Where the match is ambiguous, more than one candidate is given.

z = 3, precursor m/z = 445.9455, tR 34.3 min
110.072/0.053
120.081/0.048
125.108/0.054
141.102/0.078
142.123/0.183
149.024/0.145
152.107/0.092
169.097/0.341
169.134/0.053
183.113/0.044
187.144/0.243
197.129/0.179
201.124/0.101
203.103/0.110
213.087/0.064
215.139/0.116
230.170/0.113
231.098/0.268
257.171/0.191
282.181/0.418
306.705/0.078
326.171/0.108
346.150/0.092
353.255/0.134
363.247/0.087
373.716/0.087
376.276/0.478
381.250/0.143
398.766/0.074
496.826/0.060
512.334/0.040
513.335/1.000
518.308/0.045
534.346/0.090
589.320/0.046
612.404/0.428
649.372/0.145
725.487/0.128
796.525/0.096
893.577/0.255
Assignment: LTEVPALVHK[TMT6plex]
Certainty: firm
Formula: C59[13C]4H107N14[15N]O16
Calculated mass: 1334.8125 Da
Error: +1.6 ppm
Backbone bonds with an ion: 8 of 9
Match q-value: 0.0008
Species: Mus musculus
Neutral mass: 1334.815 Da
Stretches of unproven order: L1-T2
Assignments:
m/z 110.072: imm(H)
m/z 141.102: internal PA-CO
m/z 169.097: internal PA
m/z 187.144: a2
m/z 197.129: b2-H2O
m/z 203.103: internal TE-CO
m/z 213.087: internal TE-H2O
m/z 215.139: b2
m/z 230.170: cleaved tag
m/z 231.098: internal TE
m/z 257.171: y2++
m/z 282.181: internal PAL
m/z 306.705: y3++
m/z 326.171: b3-H2O
m/z 363.247: y4++
m/z 376.276: y1
m/z 381.250: internal VPAL
m/z 398.766: y5++
m/z 496.826: y7++
m/z 513.335: y2
m/z 518.308: internal PALVH
m/z 612.404: y3
m/z 725.487: y4
m/z 796.525: y5
m/z 893.577: y6

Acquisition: In terms of species, the sample is from Mus musculus. The proteins had been digested by trypsin. Data were collected with HCD fragmentation on Q Exactive HF.